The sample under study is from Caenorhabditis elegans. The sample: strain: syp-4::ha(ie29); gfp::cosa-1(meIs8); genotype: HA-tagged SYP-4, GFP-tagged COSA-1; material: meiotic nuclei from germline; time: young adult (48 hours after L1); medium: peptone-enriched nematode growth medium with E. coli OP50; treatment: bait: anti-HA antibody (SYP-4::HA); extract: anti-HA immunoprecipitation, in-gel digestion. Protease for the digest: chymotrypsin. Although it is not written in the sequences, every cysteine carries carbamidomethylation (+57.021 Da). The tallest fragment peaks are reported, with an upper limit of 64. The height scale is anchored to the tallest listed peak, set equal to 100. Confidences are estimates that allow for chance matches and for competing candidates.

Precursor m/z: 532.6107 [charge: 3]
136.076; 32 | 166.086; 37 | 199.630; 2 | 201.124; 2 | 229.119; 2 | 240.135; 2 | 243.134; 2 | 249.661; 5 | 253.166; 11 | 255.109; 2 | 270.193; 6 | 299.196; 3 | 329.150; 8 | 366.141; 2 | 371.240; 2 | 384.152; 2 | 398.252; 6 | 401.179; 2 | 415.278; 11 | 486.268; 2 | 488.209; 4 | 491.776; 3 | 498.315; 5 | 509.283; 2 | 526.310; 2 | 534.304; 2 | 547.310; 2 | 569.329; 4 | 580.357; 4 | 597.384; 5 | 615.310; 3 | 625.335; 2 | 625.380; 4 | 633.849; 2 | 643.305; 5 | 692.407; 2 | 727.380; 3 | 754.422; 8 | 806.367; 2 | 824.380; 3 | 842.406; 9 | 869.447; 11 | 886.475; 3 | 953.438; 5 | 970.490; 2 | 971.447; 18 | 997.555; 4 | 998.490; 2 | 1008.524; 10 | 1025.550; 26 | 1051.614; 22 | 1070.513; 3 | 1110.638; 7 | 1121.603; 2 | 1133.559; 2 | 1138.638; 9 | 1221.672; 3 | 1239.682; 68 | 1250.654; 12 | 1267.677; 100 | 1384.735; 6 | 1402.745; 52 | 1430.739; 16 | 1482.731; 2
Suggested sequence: LRQQVEDRLEYF (0.99)
Elemental formula: C71H110N20O22 | Calculated monoisotopic mass: 1594.8104 Da | Mass error: -0.1 ppm | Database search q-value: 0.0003 | From protein: Nucleolar protein 56 (nol-56, Q21276) | Position in protein: 403-414 | Species: Caenorhabditis elegans | Precursor neutral mass: 1594.810 Da
Peak assignments: 136.08 (immonium Y), 166.09 (y(1)), 199.63 (b(3)²⁺), 201.12 (internal VE-CO), 229.12 (internal VE), 243.13 (internal LE), 253.17 (b(2)-NH3), 270.19 (b(2)), 329.15 (y(2)), 398.25 (b(3)), 401.18 (internal EDR), 498.32 (a(4)), 509.28 (b(4)-NH3), 526.31 (b(4)), 597.38 (a(5)), 625.34 (b(10)-H2O²⁺), 625.38 (b(5)), 727.38 (y(5)), 754.42 (b(6)), 842.41 (y(6)), 869.45 (b(7)), 953.44 (y(7)-H2O), 971.45 (y(7)), 997.56 (a(8)), 1008.52 (b(8)-NH3), 1025.55 (b(8)), 1070.51 (y(8)), 1110.64 (a(9)), 1121.60 (b(9)-NH3), 1138.64 (b(9)), 1239.68 (a(10)), 1250.65 (b(10)-NH3), 1267.68 (b(10)), 1402.75 (a(11)), 1430.74 (b(11)), 1482.73 (y(11))